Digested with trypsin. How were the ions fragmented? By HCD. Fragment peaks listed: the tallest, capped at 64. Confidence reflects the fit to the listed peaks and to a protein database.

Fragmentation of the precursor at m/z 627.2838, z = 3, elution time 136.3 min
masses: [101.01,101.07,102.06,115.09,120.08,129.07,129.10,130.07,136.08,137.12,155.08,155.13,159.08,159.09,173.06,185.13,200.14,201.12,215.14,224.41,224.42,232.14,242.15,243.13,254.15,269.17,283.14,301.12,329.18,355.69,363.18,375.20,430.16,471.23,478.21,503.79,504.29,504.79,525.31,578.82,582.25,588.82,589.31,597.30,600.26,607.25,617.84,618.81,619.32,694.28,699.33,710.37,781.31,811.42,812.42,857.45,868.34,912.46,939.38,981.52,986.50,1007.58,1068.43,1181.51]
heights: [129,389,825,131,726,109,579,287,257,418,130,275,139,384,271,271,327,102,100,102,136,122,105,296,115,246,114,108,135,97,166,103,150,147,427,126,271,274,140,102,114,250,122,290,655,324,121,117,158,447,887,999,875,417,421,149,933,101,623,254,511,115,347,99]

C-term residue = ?
R (arginine).

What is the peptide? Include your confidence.
N[Deamidated]GQEVAVLEASSSEDMGR - confident

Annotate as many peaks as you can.
* 232.14 = y2
* 363.18 = y3
* 478.21 = y4
* 607.25 = y5
* 694.28 = y6
* 781.31 = y7
* 868.34 = y8
* 939.38 = y9
* 1068.43 = y10
* 1181.51 = y11
* 173.06 = b2
* 301.12 = b3
* 430.16 = b4
* 600.26 = b6
* 699.33 = b7
* 812.42 = b8
* 582.25 = b6-H2O
* 101.07 = immonium Q
* 102.06 = immonium E

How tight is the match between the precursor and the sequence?
The deviation from the calculated m/z of 627.2828 is +1.6 ppm.

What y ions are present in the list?
y2, y3, y4, y5, y6, y7, y8, y9, y10 and y11.

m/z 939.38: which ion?
The ion y9 gives the peak at m/z 939.38; it corresponds to the last 9 residues (ASSSEDMGR), charge 1+.